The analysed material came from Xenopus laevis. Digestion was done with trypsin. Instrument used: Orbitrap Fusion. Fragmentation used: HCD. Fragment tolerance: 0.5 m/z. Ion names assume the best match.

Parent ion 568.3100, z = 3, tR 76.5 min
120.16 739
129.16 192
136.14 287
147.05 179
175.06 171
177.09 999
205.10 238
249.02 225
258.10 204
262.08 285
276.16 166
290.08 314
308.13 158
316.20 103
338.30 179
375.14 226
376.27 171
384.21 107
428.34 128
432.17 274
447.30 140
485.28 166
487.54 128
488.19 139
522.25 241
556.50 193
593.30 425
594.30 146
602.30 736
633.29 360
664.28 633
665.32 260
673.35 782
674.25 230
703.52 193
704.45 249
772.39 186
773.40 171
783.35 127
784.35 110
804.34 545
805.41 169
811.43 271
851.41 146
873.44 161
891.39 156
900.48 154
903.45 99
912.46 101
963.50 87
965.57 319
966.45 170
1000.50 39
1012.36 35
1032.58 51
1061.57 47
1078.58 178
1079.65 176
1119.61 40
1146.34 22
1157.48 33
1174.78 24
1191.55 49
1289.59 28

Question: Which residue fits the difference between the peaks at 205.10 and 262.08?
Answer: The peaks are 56.98 apart, matching glycine (G) with residue mass 57.02.

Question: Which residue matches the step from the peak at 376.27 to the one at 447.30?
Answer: Subtraction gives 71.03, which matches the residue mass of alanine (A) (71.04).

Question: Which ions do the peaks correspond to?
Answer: 147.05 (y1 +K) | 376.27 (y3 +TK) | 447.30 (y4 +A) | 633.29 (y6 +SV) | 704.45 (y7 +A) | 851.41 (y8 +F) | 965.57 (y9 +N) | 1078.58 (y10 +L) | 1191.55 (y11 +L) | 205.10 (b2 +GF) | 262.08 (b3 +G) | 1157.48 (b11) | 664.28 (b13^2+ +VA) | 1061.57 (y10-17) | 1174.78 (y11-17) | 177.09 (a2) | 120.16 (immonium F) | 136.14 (immonium Y) | 966.45 (y9 13C)

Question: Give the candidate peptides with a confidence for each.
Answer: GFGSYLLNFASVATKK
Estimated confidence: 99%

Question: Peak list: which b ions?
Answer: b2, b3, b11 and b13.

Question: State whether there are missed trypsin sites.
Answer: Missed after K15; count 1.